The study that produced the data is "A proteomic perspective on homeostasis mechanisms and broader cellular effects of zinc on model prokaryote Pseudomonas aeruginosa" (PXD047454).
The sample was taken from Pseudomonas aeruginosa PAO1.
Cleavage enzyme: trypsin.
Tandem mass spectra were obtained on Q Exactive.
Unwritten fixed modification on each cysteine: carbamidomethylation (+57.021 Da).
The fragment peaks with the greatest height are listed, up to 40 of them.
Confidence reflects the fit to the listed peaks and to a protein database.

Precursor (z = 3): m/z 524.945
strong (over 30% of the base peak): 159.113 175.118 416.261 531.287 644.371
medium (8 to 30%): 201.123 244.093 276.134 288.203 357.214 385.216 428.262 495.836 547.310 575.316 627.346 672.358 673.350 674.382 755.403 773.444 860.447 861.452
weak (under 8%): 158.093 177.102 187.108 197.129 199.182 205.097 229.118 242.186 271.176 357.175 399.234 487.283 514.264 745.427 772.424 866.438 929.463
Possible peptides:
#1 IKDLSDEQIDQLR: 0.99
Molecular formula: C66H113N19O25
Explained intensity: 60%
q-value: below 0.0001
Organism: Pseudomonas aeruginosa
Neutral mass: 1571.813 Da
Residues the ladder does not order: I1-K2, L4-D6
Peak annotations:
| m/z | ion |
|---|---|
| 158.093 | y1-NH3+ |
| 175.118 | y1+ |
| 201.123 | LS internal |
| 229.118 | DL internal |
| 242.186 | b2+ |
| 244.093 | DQ internal |
| 271.176 | y2-NH3+ |
| 288.203 | y2+ |
| 357.175 | QID internal |
| 357.214 | b3+ |
| 399.234 | y3-NH3+ |
| 416.261 | y3+ |
| 514.264 | y4-NH3+ |
| 531.287 | y4+ |
| 627.346 | y5-NH3+ |
| 644.371 | y5+ |
| 672.358 | b6+ |
| 755.403 | y6-NH3+ |
| 772.424 | y6+ |
| 929.463 | b8+ |